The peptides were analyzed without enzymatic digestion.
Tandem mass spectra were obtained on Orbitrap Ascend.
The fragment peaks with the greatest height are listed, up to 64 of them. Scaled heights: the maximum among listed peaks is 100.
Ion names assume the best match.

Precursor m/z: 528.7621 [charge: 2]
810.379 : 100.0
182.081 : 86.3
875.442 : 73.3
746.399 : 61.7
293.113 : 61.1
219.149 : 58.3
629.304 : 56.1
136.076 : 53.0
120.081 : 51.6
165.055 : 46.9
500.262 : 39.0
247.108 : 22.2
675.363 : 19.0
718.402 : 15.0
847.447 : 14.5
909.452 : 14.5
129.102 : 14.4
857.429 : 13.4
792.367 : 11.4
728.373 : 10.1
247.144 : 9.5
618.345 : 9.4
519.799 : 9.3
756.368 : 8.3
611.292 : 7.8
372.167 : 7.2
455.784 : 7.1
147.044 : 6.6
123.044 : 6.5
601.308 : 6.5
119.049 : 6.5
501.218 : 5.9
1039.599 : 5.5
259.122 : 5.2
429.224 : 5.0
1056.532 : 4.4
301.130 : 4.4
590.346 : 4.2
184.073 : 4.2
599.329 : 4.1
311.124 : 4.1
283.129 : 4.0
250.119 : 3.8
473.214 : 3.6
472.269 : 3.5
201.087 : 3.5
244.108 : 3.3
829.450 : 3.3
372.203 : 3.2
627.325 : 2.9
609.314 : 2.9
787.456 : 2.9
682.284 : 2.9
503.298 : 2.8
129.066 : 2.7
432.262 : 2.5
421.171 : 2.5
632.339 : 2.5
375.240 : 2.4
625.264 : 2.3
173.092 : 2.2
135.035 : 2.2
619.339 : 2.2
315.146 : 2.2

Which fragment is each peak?
m/z 182.081: y1
m/z 311.124: y2
m/z 625.264: y5
m/z 682.284: y6
m/z 810.379: y7
m/z 909.452: y8
m/z 247.144: b2
m/z 375.240: b3
m/z 432.262: b4
m/z 618.345: b5
m/z 675.363: b6
m/z 746.399: b7
m/z 875.442: b8
m/z 293.113: y2-H2O
m/z 421.171: y4-H2O
m/z 792.367: y7-H2O
m/z 601.308: b5-NH3
m/z 857.429: b8-H2O
m/z 429.224: b8-H2O++
m/z 219.149: a2
m/z 590.346: a5
m/z 718.402: a7
m/z 847.447: a8
m/z 129.066: int(GA)
m/z 173.092: int(AE-CO)
m/z 201.087: int(AE)
m/z 244.108: int(GW)
m/z 301.130: int(GWG)
m/z 315.146: int(WGA)
m/z 372.167: int(GWGA)
m/z 372.203: int(KGW)
m/z 120.081: F immonium
m/z 136.076: Y immonium

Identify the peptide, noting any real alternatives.
FVKGWGAEY (confidence 0.99)

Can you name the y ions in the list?
y1, y2, y5, y6, y7 and y8.